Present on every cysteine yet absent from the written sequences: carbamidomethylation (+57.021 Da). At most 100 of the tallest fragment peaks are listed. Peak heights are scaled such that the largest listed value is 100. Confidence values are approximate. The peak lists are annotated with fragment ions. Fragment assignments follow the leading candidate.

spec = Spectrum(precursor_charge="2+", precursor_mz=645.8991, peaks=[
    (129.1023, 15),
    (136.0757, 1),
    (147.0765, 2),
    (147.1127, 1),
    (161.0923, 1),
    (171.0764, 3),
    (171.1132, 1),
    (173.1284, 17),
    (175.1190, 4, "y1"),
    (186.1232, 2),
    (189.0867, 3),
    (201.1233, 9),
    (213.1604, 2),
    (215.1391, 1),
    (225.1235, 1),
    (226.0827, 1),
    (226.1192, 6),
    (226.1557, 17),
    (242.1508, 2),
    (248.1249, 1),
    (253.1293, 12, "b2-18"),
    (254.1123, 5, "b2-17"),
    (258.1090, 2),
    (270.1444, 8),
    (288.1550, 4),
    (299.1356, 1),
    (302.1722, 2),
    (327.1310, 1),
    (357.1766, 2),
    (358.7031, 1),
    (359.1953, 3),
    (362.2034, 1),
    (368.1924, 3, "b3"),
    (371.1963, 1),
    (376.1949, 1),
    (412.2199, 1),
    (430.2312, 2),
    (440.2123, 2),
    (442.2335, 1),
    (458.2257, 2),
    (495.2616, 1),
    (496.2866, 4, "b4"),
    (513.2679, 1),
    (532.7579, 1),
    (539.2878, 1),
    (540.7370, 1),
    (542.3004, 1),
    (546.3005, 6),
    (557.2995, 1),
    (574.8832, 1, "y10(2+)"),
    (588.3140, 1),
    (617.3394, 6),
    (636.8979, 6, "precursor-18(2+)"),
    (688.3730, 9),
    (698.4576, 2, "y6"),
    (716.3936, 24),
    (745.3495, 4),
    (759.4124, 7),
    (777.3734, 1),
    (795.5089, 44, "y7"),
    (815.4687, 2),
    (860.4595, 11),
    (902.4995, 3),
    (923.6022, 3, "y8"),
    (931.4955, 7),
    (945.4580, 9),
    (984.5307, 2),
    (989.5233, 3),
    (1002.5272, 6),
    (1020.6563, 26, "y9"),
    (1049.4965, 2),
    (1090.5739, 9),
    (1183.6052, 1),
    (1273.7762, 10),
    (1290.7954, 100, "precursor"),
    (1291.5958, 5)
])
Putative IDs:
1. [+27.9949]-NKPKPPVIITR, probability 65%
2. other, probability 35%

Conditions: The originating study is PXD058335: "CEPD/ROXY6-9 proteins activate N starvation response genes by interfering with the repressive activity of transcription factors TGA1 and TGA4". Species of origin: Arabidopsis thaliana. Experimental condition: strain: Col-0; material: root; treatment: biotin 150 µM, 1 h; extract: streptavidin pull-down of biotinylated proteins. Proteins were digested with trypsin. Instrument of acquisition: Q Exactive HF. Fragments with a clear isotope pattern were recalculated as singly charged ions.